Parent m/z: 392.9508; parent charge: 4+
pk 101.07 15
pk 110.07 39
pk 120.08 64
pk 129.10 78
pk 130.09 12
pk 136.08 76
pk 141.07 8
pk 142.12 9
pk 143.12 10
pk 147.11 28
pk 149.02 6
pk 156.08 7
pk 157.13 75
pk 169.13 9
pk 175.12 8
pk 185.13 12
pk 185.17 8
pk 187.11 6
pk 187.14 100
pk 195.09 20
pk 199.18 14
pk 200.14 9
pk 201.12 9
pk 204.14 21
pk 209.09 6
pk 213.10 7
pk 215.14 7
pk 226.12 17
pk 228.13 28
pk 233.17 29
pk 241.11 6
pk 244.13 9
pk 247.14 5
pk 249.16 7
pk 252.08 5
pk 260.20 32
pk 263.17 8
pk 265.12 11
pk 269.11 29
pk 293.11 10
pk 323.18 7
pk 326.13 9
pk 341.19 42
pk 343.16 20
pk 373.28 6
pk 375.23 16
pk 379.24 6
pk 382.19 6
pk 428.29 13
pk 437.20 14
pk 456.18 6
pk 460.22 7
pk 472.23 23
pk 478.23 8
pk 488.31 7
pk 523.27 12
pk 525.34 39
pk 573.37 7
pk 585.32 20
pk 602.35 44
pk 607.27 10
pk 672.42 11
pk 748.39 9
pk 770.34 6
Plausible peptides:
1) TLADKYEYIMHGK (0.99)
Molecular formula: C71H109N17O21S | Calculated mass: 1567.7705 Da | Precursor mass error: +2.3 ppm | Explained intensity: 40% | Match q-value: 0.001 | Order not fixed by the main ion series: T1-L2, A3-E7
Explained peaks: 110.07 = imm H, 129.10 = y1-H2O+, 130.09 = y1-NH3+, 136.08 = imm Y, 147.11 = y1+, 187.11 = y2-NH3+, 187.14 = a2+, 204.14 = y2+, 215.14 = b2+, 323.18 = y3-H2O+, 341.19 = y3+, 382.19 = int(IMH), 456.18 = int(YEY), 472.23 = y4+, 478.23 = int(ADKY), 585.32 = y5+, 748.39 = y6+

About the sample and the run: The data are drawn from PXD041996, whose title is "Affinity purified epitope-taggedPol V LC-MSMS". Species of origin: Arabidopsis thaliana. Experimental condition: strain: T87 cell line; material: cultured cells; genotype: stably expressing 3xFLAG-10xHis-NRPE1 and GFP; extract: anti-FLAG affinity purified Pol V complex; medium: JPL3 medium. Enzymatic digestion was performed using trypsin. Tandem mass spectra were obtained on Q Exactive by means of HCD fragmentation.